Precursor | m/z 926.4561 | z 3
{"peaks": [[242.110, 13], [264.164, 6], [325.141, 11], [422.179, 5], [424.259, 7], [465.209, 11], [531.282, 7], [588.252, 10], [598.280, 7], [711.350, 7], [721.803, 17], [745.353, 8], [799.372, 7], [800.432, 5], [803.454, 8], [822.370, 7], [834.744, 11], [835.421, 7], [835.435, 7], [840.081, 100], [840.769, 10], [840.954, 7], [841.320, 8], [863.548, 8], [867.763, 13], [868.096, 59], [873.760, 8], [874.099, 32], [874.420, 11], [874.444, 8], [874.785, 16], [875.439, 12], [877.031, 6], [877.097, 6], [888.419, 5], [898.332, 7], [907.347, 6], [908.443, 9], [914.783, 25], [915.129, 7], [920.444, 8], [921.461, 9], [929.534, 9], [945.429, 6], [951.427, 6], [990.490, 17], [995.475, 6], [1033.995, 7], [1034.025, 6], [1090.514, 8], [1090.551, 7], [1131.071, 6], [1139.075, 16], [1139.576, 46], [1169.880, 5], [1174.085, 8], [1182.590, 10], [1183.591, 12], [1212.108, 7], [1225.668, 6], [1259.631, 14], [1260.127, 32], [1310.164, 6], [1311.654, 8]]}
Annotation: 242.110 -> b3-H2O, 531.282 -> y4, 598.280 -> b7, 920.444 -> p-H2O³⁺, 929.534 -> y8, 951.427 -> b18-H2O²⁺, 990.490 -> y16²⁺, 1033.995 -> y17²⁺, 1090.551 -> y18²⁺, 1139.075 -> y19²⁺, 1174.085 -> y20-NH3²⁺, 1182.590 -> y20²⁺, 1259.631 -> y22²⁺, 1260.127 -> y22²⁺ isotope, 1310.164 -> y23²⁺
Ranked matches:
* ASTPGSPLSPTEYEHFFALLTPTWK [90%]
Mods: none
Molecular formula: C131H189N29O38
Theoretical neutral mass: 2776.3748 Da
Precursor error: -10.2 ppm
Matched intensity: 21%
Bonds covered: 9 of 24
Residues the ladder does not order: A1-S2, P4-G5, P10-F17, A18-T21, P22-K25

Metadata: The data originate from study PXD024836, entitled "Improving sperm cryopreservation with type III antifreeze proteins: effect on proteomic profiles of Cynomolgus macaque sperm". Digestion enzyme: trypsin. Which instrument? timsTOF Pro.